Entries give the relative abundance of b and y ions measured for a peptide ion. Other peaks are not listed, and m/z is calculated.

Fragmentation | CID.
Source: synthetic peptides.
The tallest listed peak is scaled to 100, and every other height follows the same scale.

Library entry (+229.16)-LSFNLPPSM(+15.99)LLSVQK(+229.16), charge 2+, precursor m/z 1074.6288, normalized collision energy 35
343.254 <12> <b1>
376.276 <12> <y1>
430.286 <8> <b2>
504.334 <8> <y2>
577.355 <8> <b3>
603.403 <4> <y3>
672.892 <8> <y10^2>
690.435 <17> <y4>
691.398 <62> <b4>
803.519 <8> <y5>
804.482 <100> <b5>
901.534 <4> <b6>
916.603 <8> <y6>
1247.723 <4> <y9>
1344.776 <67> <y10>
1345.739 <38> <b10>
1457.860 <4> <y11>
1458.823 <8> <b11>
1772.982 <4> <b14>
1806.003 <4> <y14>

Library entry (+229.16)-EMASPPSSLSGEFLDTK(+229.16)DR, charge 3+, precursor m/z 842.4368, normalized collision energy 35
359.213 <18> <b1>
374.729 <42> <y4^2>
432.243 <6> <y5^2>
488.785 <3> <y6^2>
490.253 <33> <b2>
561.290 <36> <b3>
562.319 <36> <y7^2>
626.840 <24> <y8^2>
647.404 <12> <y3>
648.322 <76> <b4>
655.351 <15> <y9^2>
698.867 <9> <y10^2>
745.375 <9> <b5>
748.451 <24> <y4>
755.409 <18> <y11^2>
798.925 <24> <y12^2>
863.478 <12> <y5>
890.968 <12> <y14^2>
929.460 <6> <b7>
939.494 <100> <y15^2>
976.562 <12> <y6>
983.010 <48> <y16^2>
1016.492 <15> <b8>
1018.529 <15> <y17^2>
1084.049 <18> <y18^2>
1118.582 <6> <b17^2>
1123.631 <12> <y7>
1129.576 <9> <b9>
1176.096 <64> <b18^2>
1216.608 <6> <b10>
1309.695 <12> <y9>
1396.727 <12> <y10>
1402.672 <9> <b12>
1509.811 <6> <y11>
1777.852 <12> <b15>
1780.928 <6> <y14>

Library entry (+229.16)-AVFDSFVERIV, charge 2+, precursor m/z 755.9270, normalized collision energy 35
231.170 <1> <y2>
301.207 <13> <b1>
387.271 <11> <y3>
400.276 <15> <b2>
516.314 <3> <y4>
547.344 <7> <b3>
556.293 <1> <y9^2>
605.827 <1> <y10^2>
615.382 <3> <y5>
640.845 <80> <b9^2>
662.371 <100> <b4>
697.388 <47> <b10^2>
749.403 <2> <b5>
762.451 <2> <y6>
849.483 <90> <y7>
896.472 <16> <b6>
964.510 <7> <y8>
995.540 <13> <b7>
1111.578 <14> <y9>
1124.583 <12> <b8>
1210.647 <9> <y10>

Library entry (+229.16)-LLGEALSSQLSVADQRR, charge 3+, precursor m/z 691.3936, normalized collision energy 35
230.143 <100> <y3^2>
287.656 <3> <y4^2>
323.175 <3> <y5^2>
331.220 <1> <y2>
343.254 <27> <b1>
372.709 <4> <y6^2>
416.225 <9> <y7^2>
456.338 <19> <b2>
459.279 <25> <y3>
472.767 <5> <y8^2>
513.360 <7> <b3>
536.797 <4> <y9^2>
574.306 <7> <y4>
580.313 <9> <y10^2>
623.829 <9> <y11^2>
642.402 <49> <b4>
645.343 <7> <y5>
680.371 <7> <y12^2>
713.440 <65> <b5>
715.889 <36> <y13^2>
744.411 <3> <y6>
780.410 <4> <y14^2>
808.921 <27> <y15^2>
826.524 <48> <b6>
831.443 <7> <y7>
865.463 <87> <y16^2>
913.556 <23> <b7>
944.527 <3> <y8>
949.531 <73> <b16^2>
1000.588 <8> <b8>
1128.646 <12> <b9>
1241.730 <7> <b10>
1328.762 <3> <b11>
1427.831 <1> <b12>
1498.868 <3> <b13>
1613.895 <49> <b14>
1616.835 <4> <y15>

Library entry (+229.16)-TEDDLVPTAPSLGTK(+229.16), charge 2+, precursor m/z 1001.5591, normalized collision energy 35
376.276 <2> <y1>
460.260 <2> <b2>
477.323 <2> <y2>
534.345 <5> <y3>
575.287 <13> <b3>
647.429 <2> <y4>
690.314 <27> <b4>
734.461 <1> <y5>
803.398 <26> <b5>
831.514 <28> <y6>
902.467 <83> <b6>
1100.567 <100> <b8>
1171.604 <10> <b9>
1199.720 <8> <y10>
1312.804 <16> <y11>
1427.831 <10> <y12>
1468.773 <1> <b12>
1542.858 <2> <y13>

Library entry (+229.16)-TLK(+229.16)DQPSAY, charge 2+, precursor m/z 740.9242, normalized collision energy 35
331.218 <4> <b1>
340.150 <1> <y3>
437.203 <8> <y4>
444.302 <2> <b2>
458.797 <100> <b4^2>
522.826 <32> <b5^2>
565.262 <10> <y5>
571.353 <8> <b6^2>
614.869 <38> <b7^2>
650.387 <37> <b8^2>
801.560 <3> <b3>
916.587 <57> <b4>
1037.547 <4> <y7>
1044.645 <18> <b5>
1150.631 <4> <y8>

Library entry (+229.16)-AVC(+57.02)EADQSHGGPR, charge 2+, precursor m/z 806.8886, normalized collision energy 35
272.172 <2> <y2>
301.207 <14> <b1>
329.193 <1> <y3>
386.215 <6> <y4>
400.276 <11> <b2>
523.274 <9> <y5>
560.306 <11> <b3>
610.306 <17> <y6>
614.285 <3> <b9^2>
642.796 <8> <b10^2>
656.789 <2> <y12^2>
671.306 <8> <b11^2>
689.349 <20> <b4>
719.833 <3> <b12^2>
738.364 <56> <y7>
760.386 <13> <b5>
853.391 <4> <y8>
875.413 <100> <b6>
924.428 <13> <y9>
1003.472 <6> <b7>
1053.471 <5> <y10>
1090.504 <4> <b8>
1213.501 <7> <y11>
1227.562 <5> <b9>
1284.584 <3> <b10>
1312.570 <7> <y12>
1438.658 <3> <b12>

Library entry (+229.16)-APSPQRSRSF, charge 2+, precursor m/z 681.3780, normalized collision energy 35
253.118 <2> <y2>
301.207 <41> <b1>
390.709 <1> <y6^2>
398.260 <2> <b2>
409.219 <6> <y3>
433.756 <6> <b6^2>
439.236 <2> <y7^2>
477.272 <4> <b7^2>
482.752 <1> <y8^2>
485.292 <15> <b3>
496.251 <15> <y4>
531.278 <27> <y9^2>
555.323 <100> <b8^2>
582.345 <5> <b4>
598.839 <21> <b9^2>
652.353 <7> <y5>
710.403 <6> <b5>
866.505 <10> <b6>
877.464 <7> <y7>
953.537 <5> <b7>
964.496 <1> <y8>
1061.549 <30> <y9>

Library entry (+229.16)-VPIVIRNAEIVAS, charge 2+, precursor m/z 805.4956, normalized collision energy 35
329.239 <41> <b1>
454.318 <2> <b6^2>
511.340 <4> <b7^2>
539.375 <4> <b3>
546.858 <1> <b8^2>
611.379 <19> <b9^2>
638.444 <5> <b4>
667.922 <46> <b10^2>
703.362 <8> <y7>
717.456 <89> <b11^2>
751.528 <4> <b5>
752.974 <87> <b12^2>
859.463 <3> <y8>
907.629 <1> <b6>
972.547 <3> <y9>
1071.616 <3> <y10>
1184.700 <1> <y11>
1221.752 <3> <b9>
1281.753 <100> <y12>
1334.836 <3> <b10>

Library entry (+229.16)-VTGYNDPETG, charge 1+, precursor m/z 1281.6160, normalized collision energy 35
430.286 <2> <b2>
487.308 <2> <b3>
650.371 <5> <b4>
764.414 <7> <b5>
879.441 <100> <b6>
953.385 <2> <y9>
1105.536 <8> <b8>
1206.584 <5> <b9>

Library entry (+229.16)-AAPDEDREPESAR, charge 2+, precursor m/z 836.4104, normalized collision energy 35
301.207 <20> <b1>
333.188 <21> <y3>
344.667 <4> <y6^2>
372.244 <18> <b2>
462.231 <1> <y4>
469.297 <4> <b3>
544.752 <15> <y9^2>
559.283 <81> <y5>
584.324 <100> <b4>
602.265 <3> <y10^2>
650.792 <14> <y11^2>
670.320 <28> <b10^2>
686.310 <21> <y12^2>
688.326 <29> <y6>
713.367 <34> <b5>
713.836 <4> <b11^2>
749.355 <25> <b12^2>
828.394 <85> <b6>
844.427 <36> <y7>
984.495 <21> <b7>
1088.497 <49> <y9>
1113.537 <64> <b8>
1203.524 <6> <y10>
1300.576 <2> <y11>
1339.633 <39> <b10>
1497.702 <29> <b12>

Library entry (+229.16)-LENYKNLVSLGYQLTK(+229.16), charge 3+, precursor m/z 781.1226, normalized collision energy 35
343.254 <4> <b1>
359.737 <7> <y4^2>
376.276 <60> <y1>
441.268 <7> <y5^2>
472.297 <4> <b2>
477.323 <100> <y2>
526.321 <4> <y7^2>
552.816 <9> <b7^2>
569.837 <16> <y8^2>
586.340 <7> <b3>
590.407 <64> <y3>
602.350 <27> <b8^2>
619.371 <11> <y9^2>
645.866 <13> <b9^2>
675.913 <9> <y10^2>
702.408 <44> <b10^2>
718.466 <49> <y4>
730.919 <42> <b11^2>
732.935 <16> <y11^2>
749.403 <38> <b4>
796.982 <2> <y12^2>
812.451 <36> <b12^2>
876.480 <62> <b13^2>
877.498 <36> <b5>
878.514 <9> <y13^2>
881.529 <24> <y5>
933.022 <100> <b14^2>
935.535 <9> <y14^2>
938.551 <47> <y6>
983.546 <56> <b15^2>
991.541 <7> <b6>
1000.057 <7> <y15^2>
1051.635 <9> <y7>
1104.625 <4> <b7>
1138.667 <27> <y8>
1203.693 <13> <b8>
1237.735 <4> <y9>
1290.725 <4> <b9>
1403.810 <13> <b10>
1460.831 <2> <b11>

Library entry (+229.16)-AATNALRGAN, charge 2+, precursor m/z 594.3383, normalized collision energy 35
204.098 <1> <y2>
261.119 <2> <y3>
372.244 <1> <b2>
464.282 <15> <b7^2>
492.793 <45> <b8^2>
528.312 <100> <b9^2>
658.372 <2> <b5>
771.456 <3> <b6>
927.557 <10> <b7>
984.579 <7> <b8>
1055.616 <7> <b9>

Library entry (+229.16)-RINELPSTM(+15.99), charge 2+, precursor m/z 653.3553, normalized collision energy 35
267.101 <10> <y2>
354.133 <1> <y3>
371.724 <9> <b4^2>
386.271 <6> <b1>
428.266 <21> <b5^2>
451.186 <64> <y4>
476.793 <18> <b6^2>
499.355 <6> <b2>
520.309 <16> <b7^2>
564.270 <23> <y5>
570.832 <54> <b8^2>
613.398 <22> <b3>
742.441 <40> <b4>
855.525 <100> <b5>
920.439 <1> <y8>
952.578 <1> <b6>
1039.610 <8> <b7>
1140.657 <7> <b8>